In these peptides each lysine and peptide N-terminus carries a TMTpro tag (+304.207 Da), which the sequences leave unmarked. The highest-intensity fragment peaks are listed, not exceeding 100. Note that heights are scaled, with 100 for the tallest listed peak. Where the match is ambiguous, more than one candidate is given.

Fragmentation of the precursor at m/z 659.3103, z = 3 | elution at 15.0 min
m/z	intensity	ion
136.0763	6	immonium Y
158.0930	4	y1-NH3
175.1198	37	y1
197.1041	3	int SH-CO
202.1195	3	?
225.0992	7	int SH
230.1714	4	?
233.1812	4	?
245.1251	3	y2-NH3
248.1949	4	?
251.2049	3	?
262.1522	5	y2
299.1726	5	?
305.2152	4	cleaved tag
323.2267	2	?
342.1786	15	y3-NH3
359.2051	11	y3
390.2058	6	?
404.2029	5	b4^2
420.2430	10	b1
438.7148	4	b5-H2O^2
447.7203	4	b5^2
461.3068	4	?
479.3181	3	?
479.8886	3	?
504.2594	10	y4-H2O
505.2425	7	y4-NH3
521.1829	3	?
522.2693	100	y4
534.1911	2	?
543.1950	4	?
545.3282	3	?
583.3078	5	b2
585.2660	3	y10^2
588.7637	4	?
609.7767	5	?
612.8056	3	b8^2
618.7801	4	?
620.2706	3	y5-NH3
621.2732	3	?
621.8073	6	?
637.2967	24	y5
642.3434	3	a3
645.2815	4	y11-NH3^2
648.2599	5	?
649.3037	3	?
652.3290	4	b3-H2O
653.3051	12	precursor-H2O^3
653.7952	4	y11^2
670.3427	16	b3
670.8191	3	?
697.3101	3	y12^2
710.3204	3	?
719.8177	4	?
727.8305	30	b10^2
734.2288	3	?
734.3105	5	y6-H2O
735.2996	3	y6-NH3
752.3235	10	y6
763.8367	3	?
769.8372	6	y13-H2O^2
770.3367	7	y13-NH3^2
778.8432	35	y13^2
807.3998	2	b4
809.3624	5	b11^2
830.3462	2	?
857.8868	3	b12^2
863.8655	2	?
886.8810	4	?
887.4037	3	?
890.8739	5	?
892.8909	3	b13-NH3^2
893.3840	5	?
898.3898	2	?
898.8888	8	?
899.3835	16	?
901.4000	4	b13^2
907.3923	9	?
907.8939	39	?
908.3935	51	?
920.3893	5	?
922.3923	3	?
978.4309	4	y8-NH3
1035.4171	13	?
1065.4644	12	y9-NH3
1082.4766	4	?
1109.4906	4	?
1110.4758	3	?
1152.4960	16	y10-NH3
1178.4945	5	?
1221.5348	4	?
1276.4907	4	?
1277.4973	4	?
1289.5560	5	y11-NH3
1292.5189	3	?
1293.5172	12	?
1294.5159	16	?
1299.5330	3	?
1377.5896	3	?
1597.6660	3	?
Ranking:
1. DYSHSSSRDDYPSR (confidence 99%)
Formula: C76[13C]7H123N23[15N]2O31; Precursor mass error: +5.0 ppm; Backbone bonds with an ion: 11 of 13; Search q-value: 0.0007; Stretches of unproven order: S6-R8

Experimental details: Taxonomy: Mus musculus. Digestion: trypsin. Recorded with HCD fragmentation (instrument: Orbitrap Exploris 480).